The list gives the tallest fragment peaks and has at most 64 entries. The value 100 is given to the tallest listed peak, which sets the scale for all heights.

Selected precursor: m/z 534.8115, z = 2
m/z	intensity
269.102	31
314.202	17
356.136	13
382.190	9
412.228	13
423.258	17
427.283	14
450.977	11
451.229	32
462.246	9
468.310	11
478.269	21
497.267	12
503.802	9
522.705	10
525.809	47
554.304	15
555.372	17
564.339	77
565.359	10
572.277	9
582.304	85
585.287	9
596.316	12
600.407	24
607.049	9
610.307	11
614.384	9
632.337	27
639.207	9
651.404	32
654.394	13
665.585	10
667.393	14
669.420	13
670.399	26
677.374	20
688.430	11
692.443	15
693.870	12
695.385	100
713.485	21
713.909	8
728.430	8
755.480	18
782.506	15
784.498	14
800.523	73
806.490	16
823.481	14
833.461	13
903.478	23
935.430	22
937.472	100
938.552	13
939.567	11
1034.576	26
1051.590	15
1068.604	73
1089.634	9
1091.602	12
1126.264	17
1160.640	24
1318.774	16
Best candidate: MHSLLIKNL
Confidence: 0.99
Chemical formula: C48H85N13O12S
Precursor mass error: -7.2 ppm
Matched intensity: 40%
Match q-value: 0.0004
From protein: Coatomer subunit alpha (COPA, P53621)
Location: 432-440
Residues the ladder does not order: M1-H2, N8-L9
Identified fragments: b2 269.102, int SLL 314.202, b3 356.136, int SLLI 427.283, precursor-H2O^2+ 525.809, a5 554.304, b5 582.304, y5 600.407, a6 667.393, b6-H2O 677.374, b6 695.385, y6 713.485, y7-H2O 782.506, y7 800.523, b7 823.481, precursor 1068.604

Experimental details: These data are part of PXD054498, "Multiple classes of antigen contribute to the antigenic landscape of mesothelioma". The sample under study is from Homo sapiens. The sample: material: pleural effusion cells; clinical group: epithelioid malignant pleural mesothelioma; extract: HLA class I peptides (W6/32 immunoprecipitation). Protease digestion: not performed. Spectrometer: Bruker Daltonics timsTOF series.